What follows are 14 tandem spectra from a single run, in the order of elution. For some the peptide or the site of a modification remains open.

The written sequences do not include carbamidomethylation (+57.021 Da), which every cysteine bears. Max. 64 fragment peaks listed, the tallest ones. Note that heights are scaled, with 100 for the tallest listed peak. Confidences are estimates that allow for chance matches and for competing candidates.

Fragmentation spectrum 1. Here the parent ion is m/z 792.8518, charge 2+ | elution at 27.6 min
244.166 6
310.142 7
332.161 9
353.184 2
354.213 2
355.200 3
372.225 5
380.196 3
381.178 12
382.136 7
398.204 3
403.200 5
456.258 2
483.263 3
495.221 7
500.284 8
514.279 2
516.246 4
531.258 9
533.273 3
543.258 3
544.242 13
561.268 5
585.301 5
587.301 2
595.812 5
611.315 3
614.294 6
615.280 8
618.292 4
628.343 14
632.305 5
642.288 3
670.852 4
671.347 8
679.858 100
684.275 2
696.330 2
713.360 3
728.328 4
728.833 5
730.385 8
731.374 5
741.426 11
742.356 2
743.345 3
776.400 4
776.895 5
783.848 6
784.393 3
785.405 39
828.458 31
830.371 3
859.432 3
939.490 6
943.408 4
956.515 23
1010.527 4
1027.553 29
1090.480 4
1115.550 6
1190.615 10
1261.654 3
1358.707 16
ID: [+42.0106]-SHDLFNDEEHTAK
Reliability: very likely
Molecular formula: C67H97N19O26 | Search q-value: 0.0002
Matched peaks:
- y4, 456.258
- y5, 585.301
- y8, 943.408
- y9, 1090.480
- y12++, 728.328
- b3, 382.136
- b4, 495.221
- b5, 642.288
- b11++, 684.275
- y6-H2O, 696.330
- a5, 614.294
- p-H2O++, 783.848
- y12++ 13C, 728.833

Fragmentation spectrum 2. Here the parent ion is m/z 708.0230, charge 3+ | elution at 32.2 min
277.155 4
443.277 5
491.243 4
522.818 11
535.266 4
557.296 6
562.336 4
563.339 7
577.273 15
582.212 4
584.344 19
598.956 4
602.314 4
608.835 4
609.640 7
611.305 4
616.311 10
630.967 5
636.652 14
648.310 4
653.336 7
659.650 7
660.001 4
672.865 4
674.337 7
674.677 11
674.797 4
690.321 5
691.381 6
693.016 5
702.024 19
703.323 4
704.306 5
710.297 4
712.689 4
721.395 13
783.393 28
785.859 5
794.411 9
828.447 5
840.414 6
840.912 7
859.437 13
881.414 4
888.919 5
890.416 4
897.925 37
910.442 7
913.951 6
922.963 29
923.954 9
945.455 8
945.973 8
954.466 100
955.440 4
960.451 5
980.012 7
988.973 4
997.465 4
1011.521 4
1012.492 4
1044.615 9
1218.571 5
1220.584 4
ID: TLIDNPHISTSDHETWKK
Reliability: very likely
Molecular formula: C93H144N26O31 | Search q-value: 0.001
Matched peaks:
- y4, 562.336
- y5, 691.381
- y6, 828.447
- y10, 1218.571
- y13++, 783.393
- y14++, 840.414
- y15++, 897.925
- y15+++, 598.956
- y16++, 954.466
- y16+++, 636.652
- b5, 557.296
- y3-H2O, 443.277
- y8-H2O, 1012.492
- y15-H2O++, 888.919
- y16-H2O++, 945.455
- p-H2O+++, 702.024
- y14++ 13C, 840.912

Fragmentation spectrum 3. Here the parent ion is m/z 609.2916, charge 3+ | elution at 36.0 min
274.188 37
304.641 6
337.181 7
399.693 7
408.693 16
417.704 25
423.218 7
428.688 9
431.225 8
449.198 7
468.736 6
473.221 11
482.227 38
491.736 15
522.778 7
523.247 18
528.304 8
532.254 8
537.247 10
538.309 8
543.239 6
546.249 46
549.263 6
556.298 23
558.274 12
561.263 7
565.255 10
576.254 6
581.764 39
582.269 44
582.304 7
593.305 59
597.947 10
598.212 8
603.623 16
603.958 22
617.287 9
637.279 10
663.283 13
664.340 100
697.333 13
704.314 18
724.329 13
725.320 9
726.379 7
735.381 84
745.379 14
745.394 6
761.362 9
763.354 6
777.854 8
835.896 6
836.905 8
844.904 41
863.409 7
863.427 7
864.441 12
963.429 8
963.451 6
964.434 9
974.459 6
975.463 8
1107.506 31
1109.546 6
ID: HPAIHYDEQAAGFDVR
Reliability: near certain
Molecular formula: C81H116N24O25 | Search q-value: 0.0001
Matched peaks:
- y2, 274.188
- y5, 593.305
- y6, 664.340
- y7, 735.381
- y8, 863.427
- y10, 1107.506
- y12++, 704.314
- y15++, 844.904
- b5, 556.298
- b7++, 417.704
- b8, 963.429
- b8++, 482.227
- b9++, 546.249
- b10++, 581.764
- b11++, 617.287
- y8-H2O++, 423.218
- y9-H2O, 974.459
- y9-NH3, 975.463
- y15-H2O++, 835.896
- b7-H2O++, 408.693
- b8-H2O++, 473.221
- b9-H2O++, 537.247
- b12-NH3++, 637.279
- a5, 528.304
- p-NH3+++, 603.623
- int(PAIHY), 582.304
- int(PAIHYD), 697.333
- b10++ 13C, 582.269
- p-NH3+++ 13C, 603.958
- b8 13C, 964.434

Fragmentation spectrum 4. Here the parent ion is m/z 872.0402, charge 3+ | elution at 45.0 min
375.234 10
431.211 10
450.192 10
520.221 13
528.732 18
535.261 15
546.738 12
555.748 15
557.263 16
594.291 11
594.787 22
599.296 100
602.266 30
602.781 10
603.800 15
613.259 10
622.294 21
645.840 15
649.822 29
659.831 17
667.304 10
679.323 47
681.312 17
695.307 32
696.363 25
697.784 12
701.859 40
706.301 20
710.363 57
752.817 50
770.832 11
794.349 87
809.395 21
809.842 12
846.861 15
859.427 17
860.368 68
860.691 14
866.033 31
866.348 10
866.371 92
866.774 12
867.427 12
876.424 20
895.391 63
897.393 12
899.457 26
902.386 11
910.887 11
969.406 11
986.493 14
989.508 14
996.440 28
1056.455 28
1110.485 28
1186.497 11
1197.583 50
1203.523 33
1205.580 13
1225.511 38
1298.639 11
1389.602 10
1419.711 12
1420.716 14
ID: NGAGLHTASSCFWDNTTDGSCTVR
Reliability: near certain
Molecular formula: C106H160N34O40S2 | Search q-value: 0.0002
Matched peaks:
- y3, 375.234
- y4, 535.261
- y5, 622.294
- y6, 679.323
- y7, 794.349
- y8, 895.391
- y9, 996.440
- y10, 1110.485
- y10++, 555.748
- y11, 1225.511
- y11++, 613.259
- y12++, 706.301
- y21++, 1186.497
- b9, 809.395
- b11, 1056.455
- b11++, 528.732
- b12, 1203.523
- b12++, 602.266
- b13, 1389.602
- b13++, 695.307
- b14++, 752.817
- b15++, 809.842
- b16++, 860.368
- b17++, 910.887
- y10-H2O++, 546.738
- y12-NH3++, 697.784
- y13-H2O++, 770.832
- b11-NH3++, 520.221
- b17-NH3++, 902.386
- p-H2O+++, 866.033
- p-NH3+++, 866.371

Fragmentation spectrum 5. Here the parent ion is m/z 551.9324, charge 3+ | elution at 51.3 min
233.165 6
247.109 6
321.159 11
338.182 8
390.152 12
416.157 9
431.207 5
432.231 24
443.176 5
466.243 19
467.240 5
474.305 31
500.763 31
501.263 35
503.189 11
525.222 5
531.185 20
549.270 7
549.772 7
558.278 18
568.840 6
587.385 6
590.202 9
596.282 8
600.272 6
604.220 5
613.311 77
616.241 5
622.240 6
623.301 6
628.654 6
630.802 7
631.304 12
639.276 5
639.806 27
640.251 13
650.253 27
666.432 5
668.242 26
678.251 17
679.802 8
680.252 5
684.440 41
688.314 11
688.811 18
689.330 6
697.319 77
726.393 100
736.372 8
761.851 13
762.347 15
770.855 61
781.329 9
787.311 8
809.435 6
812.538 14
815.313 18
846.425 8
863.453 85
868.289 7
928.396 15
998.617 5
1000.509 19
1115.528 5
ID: LFDYDHHIFQYR
Reliability: near certain
Molecular formula: C79H104N20O20 | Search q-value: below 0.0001
Matched peaks:
- y2, 338.182
- y3, 466.243
- y4, 613.311
- y5, 726.393
- y6, 863.453
- y6++, 432.231
- y7, 1000.509
- y7++, 500.763
- y8, 1115.528
- y8++, 558.278
- y9++, 639.806
- y10++, 697.319
- y11++, 770.855
- b7, 928.396
- y2-NH3, 321.159
- y4-NH3, 596.282
- y6-NH3, 846.425
- y8-H2O++, 549.270
- y9-H2O++, 630.802
- y10-H2O++, 688.314
- y10-NH3++, 688.811
- y11-H2O++, 761.851
- y11-NH3++, 762.347
- a2, 233.165
- int(DHH), 390.152
- int(YDH), 416.157
- int(DYDH), 531.185
- y7++ 13C, 501.263
- y8-H2O++ 13C, 549.772

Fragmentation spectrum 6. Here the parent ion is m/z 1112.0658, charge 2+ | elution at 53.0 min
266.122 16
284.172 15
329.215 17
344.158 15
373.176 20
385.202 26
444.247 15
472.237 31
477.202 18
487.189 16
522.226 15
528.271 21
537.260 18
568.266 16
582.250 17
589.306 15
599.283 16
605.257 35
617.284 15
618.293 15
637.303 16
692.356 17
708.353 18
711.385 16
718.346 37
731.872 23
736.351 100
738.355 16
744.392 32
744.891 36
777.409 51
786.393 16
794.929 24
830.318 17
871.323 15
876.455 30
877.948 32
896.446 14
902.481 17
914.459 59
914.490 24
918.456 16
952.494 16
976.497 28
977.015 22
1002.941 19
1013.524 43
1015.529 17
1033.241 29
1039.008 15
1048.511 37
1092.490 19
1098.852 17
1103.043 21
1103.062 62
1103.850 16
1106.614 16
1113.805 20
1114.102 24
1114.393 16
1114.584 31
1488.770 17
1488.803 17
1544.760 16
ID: GVDLSYTPYTIVHHQLDHK
Reliability: near certain
Molecular formula: C101H151N27O30 | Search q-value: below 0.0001
Matched peaks:
- y2, 284.172
- y6, 777.409
- y7, 914.459
- y8, 1013.524
- y12++, 744.392
- y13++, 794.929
- y14++, 876.455
- y16++, 976.497
- b4, 385.202
- b5, 472.237
- b7, 736.351
- b18++, 1039.008
- y7-H2O, 896.446
- y13-NH3++, 786.393
- b6-H2O, 617.284
- b7-H2O, 718.346
- a5, 444.247
- a7, 708.353
- p-H2O++, 1103.062
- int(PYTIVH), 711.385
- y12++ 13C, 744.891

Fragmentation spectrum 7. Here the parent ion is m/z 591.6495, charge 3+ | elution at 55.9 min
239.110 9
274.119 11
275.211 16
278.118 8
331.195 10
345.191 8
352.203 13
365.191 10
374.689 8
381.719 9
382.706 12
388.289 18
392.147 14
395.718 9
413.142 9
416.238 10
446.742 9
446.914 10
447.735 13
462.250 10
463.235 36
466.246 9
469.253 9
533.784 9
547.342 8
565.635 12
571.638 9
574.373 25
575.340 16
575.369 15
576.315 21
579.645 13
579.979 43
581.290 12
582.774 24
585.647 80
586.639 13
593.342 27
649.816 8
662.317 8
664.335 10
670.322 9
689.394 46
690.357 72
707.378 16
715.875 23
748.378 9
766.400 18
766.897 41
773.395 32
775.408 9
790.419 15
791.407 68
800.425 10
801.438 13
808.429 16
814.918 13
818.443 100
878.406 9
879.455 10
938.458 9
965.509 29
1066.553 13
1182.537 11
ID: QLTHLNTFEDWLKK
Reliability: near certain
Molecular formula: C82H125N21O23 | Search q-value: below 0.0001
Matched peaks:
- y2, 275.211
- y3, 388.289
- y4, 574.373
- y5, 689.394
- y6, 818.443
- y7, 965.509
- y8, 1066.553
- y8++, 533.784
- y11++, 715.875
- y12++, 766.400
- b5, 593.342
- b6, 707.378
- b7, 808.429
- y6-H2O, 800.425
- b4-H2O, 462.250
- b4-NH3, 463.235
- b5-H2O, 575.340
- b5-NH3, 576.315
- b6-NH3, 690.357
- b6-H2O++, 345.191
- b7-H2O, 790.419
- b7-NH3, 791.407
- b7-H2O++, 395.718
- b8-NH3, 938.458
- b8-H2O++, 469.253
- b10-NH3, 1182.537
- p-H2O+++, 585.647
- int(HLN), 365.191
- int(FED), 392.147

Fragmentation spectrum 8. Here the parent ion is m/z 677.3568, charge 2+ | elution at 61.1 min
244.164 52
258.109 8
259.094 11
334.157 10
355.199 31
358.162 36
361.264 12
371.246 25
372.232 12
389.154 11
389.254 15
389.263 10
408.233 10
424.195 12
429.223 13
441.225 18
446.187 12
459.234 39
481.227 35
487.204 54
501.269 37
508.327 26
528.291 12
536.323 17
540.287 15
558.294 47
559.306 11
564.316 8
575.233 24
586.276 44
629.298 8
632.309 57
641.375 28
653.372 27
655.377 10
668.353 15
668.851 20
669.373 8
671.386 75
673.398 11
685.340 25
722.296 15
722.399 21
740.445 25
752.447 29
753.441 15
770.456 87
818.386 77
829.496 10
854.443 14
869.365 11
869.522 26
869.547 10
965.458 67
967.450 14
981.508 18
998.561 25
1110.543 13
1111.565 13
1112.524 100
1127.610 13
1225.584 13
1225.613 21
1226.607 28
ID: KLFFWMQEPK
Reliability: near certain
Molecular formula: C67H96N14O14S | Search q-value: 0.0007
Matched peaks:
- y2, 244.164
- y4, 501.269
- y5, 632.309
- y6, 818.386
- y7, 965.458
- y8, 1112.524
- y9, 1225.613
- b3, 389.254
- b4, 536.323
- b5, 722.399
- b7, 981.508
- b8, 1110.543
- y3-H2O, 355.199
- b3-H2O, 371.246
- b3-NH3, 372.232
- a3, 361.264
- a4, 508.327
- p-H2O++, 668.353
- p-NH3++, 668.851
- int(WMQ), 446.187
- int(FFW), 481.227
- y9 13C, 1226.607

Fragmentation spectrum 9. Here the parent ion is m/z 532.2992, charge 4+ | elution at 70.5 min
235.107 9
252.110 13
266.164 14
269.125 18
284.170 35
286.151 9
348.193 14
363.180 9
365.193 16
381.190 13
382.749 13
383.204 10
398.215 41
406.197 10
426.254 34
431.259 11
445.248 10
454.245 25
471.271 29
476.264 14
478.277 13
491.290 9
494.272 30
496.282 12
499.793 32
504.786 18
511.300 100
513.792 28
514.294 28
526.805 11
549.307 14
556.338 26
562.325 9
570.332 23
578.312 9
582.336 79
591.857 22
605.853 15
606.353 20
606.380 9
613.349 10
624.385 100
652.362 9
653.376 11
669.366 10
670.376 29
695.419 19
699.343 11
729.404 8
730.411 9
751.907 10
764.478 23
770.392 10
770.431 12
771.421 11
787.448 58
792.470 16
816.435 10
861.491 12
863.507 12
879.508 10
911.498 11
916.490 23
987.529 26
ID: ERPAKPISFLAEYLLNHK
Reliability: near certain
Molecular formula: C99H156N26O26 | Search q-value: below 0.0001
Matched peaks:
- y2, 284.170
- y3, 398.215
- y4, 511.300
- y5, 624.385
- y6, 787.448
- y7, 916.490
- y8, 987.529
- y8++, 494.272
- b2, 286.151
- b3, 383.204
- b4, 454.245
- b5, 582.336
- b7, 792.470
- b8, 879.508
- b9++, 513.792
- b10++, 570.332
- b11++, 605.853
- b12++, 670.376
- b13++, 751.907
- y2-H2O, 266.164
- y3-NH3, 381.190
- y6-NH3, 770.431
- b2-NH3, 269.125
- b3-H2O, 365.193
- b8-H2O, 861.491
- b9-H2O++, 504.786
- a7, 764.478
- int(SF), 235.107
- int(NH), 252.110
- int(ISF), 348.193
- int(EYL), 406.197
- int(PISF), 445.248
- int(LLNH), 478.277
- b9++ 13C, 514.294
- b11++ 13C, 606.353

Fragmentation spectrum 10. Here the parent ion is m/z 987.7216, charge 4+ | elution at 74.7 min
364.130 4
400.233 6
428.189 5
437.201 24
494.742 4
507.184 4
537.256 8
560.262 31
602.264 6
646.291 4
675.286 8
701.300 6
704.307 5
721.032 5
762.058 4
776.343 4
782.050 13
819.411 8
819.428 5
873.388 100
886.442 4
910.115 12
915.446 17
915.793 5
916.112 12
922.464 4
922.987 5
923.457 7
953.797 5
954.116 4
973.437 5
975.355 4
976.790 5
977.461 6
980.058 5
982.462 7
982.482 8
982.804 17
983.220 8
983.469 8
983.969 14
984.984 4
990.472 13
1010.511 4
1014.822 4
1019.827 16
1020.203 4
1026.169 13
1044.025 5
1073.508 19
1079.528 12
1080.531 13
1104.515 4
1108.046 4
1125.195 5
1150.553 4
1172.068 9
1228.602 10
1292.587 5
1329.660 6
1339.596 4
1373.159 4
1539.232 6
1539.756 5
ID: GHFASSNPVINQIQHNVQWGQLSNSMSLPTDCPQR
Reliability: very likely
Molecular formula: C168H259N53O54S2 | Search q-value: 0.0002
Matched peaks:
- y3, 400.233
- y4, 560.262
- y5, 675.286
- y6, 776.343
- y7, 873.388
- y7++, 437.201
- y9, 1073.508
- y9++, 537.256
- y11++, 646.291
- b7, 701.300
- b10, 1010.511
- b17++, 922.464
- b19++, 1079.528
- b20++, 1108.046
- b21++, 1172.068
- b22++, 1228.602
- b22+++, 819.411
- b24+++, 886.442
- b25+++, 915.446
- y7-H2O++, 428.189
- p-H2O++++, 983.220
- p-NH3++++, 983.469

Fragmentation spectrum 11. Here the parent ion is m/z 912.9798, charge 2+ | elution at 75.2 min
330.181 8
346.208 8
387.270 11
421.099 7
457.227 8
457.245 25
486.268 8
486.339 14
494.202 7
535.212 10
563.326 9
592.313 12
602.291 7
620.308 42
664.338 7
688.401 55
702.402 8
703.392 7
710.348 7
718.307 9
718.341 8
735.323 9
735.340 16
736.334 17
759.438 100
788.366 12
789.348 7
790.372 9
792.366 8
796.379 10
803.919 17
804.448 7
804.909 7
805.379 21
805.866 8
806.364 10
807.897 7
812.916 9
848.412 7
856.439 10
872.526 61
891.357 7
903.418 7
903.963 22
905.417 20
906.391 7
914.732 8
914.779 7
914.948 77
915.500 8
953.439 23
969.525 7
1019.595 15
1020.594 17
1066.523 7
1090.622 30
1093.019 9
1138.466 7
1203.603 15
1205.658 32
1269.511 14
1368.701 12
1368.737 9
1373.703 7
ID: LSQQYDAFLASDVVIR
Reliability: near certain
Molecular formula: C82H129N21O26 | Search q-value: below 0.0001
Matched peaks:
- y3, 387.270
- y4, 486.339
- y6, 688.401
- y7, 759.438
- y8, 872.526
- y9, 1019.595
- y10, 1090.622
- y11, 1205.658
- y12, 1368.701
- y14++, 812.916
- y15++, 856.439
- b4, 457.245
- b5, 620.308
- b6, 735.323
- b7, 806.364
- b8, 953.439
- b9, 1066.523
- y14-H2O++, 803.919
- b5-H2O, 602.291
- b6-NH3, 718.307
- b7-H2O, 788.366
- b7-NH3, 789.348
- a5, 592.313
- p-H2O++, 903.963
- int(QQYD), 535.212
- y9 13C, 1020.594

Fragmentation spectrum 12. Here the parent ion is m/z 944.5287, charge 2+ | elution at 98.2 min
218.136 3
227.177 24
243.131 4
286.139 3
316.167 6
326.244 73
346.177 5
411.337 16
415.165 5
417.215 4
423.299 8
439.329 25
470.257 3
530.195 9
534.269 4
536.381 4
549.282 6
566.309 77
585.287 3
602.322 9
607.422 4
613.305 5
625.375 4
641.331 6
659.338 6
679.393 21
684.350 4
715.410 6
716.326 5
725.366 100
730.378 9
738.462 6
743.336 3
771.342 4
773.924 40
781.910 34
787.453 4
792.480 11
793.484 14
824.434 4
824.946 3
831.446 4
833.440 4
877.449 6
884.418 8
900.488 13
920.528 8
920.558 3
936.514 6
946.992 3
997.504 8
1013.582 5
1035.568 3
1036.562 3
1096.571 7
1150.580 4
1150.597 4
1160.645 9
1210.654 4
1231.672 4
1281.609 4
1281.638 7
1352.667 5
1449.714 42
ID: LLVLPAMDDQLLPFFR
Reliability: very likely
Molecular formula: C90H142N20O22S | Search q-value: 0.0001
Matched peaks:
- y4, 566.309
- y5, 679.393
- y6, 792.480
- y7, 920.528
- y8, 1035.568
- y9, 1150.597
- y10, 1281.638
- y11, 1352.667
- y12, 1449.714
- y12++, 725.366
- y13++, 781.910
- y14++, 831.446
- b2, 227.177
- b3, 326.244
- b4, 439.329
- b5, 536.381
- b6, 607.422
- b7, 738.462
- b10, 1096.571
- y4-NH3, 549.282
- a4, 411.337
- int(PAMD), 415.165
- int(LVLP), 423.299
- int(PAMDD), 530.195
- y8 13C, 1036.562

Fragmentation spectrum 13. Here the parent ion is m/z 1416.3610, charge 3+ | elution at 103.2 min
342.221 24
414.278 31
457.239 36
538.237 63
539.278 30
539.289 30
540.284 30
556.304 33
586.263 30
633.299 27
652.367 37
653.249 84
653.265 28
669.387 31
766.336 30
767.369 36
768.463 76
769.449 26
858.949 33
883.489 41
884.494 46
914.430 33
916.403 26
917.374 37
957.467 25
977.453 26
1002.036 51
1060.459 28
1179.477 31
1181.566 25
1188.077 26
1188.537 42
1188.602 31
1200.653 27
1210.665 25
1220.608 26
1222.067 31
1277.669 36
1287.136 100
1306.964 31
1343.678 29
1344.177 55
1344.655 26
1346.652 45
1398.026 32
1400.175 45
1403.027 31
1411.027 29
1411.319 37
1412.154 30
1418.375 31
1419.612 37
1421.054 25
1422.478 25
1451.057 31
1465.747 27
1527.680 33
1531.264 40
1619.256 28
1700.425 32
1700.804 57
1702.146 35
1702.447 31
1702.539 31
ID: TNIQVLVDQWIDSYQANRDEALIELMQFFLDSSGCK
Reliability: very likely
Molecular formula: C187H288N48O61S2 | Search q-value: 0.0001
Matched peaks:
- y5, 538.237
- y6, 653.249
- y7, 766.336
- y9, 1060.459
- y10, 1188.537
- y33+++, 1306.964
- y34+++, 1344.655
- b4, 457.239
- b5, 556.304
- b6, 669.387
- b7, 768.463
- b8, 883.489
- b22++, 1287.136
- b23++, 1343.678
- y10-NH3++, 586.263
- b5-NH3, 539.278
- b6-NH3, 652.367
- b21-NH3++, 1222.067
- b8 13C, 884.494
- b23++ 13C, 1344.177

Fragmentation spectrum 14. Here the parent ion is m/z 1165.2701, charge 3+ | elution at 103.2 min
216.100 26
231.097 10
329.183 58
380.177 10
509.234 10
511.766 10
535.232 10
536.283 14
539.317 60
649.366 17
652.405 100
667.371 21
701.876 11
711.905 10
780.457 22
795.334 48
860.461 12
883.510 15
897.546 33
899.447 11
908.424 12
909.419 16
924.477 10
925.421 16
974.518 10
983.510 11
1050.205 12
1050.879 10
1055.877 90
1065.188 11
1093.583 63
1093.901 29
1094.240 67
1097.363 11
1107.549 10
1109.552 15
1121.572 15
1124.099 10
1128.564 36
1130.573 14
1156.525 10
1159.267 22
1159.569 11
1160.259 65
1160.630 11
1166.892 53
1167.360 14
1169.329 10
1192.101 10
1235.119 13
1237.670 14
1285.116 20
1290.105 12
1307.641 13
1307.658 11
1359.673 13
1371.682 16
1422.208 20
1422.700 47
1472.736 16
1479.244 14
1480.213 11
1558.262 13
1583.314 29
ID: SQLPIITEEQVIMEAIHDNLVVLICGETGSGK
Reliability: toss-up
Matched peaks:
- y8, 795.334
- y9, 908.424
- y21++, 1128.564
- y29++, 1583.314
- y29+++, 1055.877
- b2, 216.100
- b3, 329.183
- b5, 539.317
- b6, 652.405
- b10-H2O, 1121.572
- p-H2O+++, 1159.267

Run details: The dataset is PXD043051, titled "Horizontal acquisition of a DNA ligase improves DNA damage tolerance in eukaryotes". The sample was sourced from Adineta vaga. Sample details: material: whole animal soluble protein extract. Proteolytic enzyme: trypsin. Recorded on timsTOF Pro.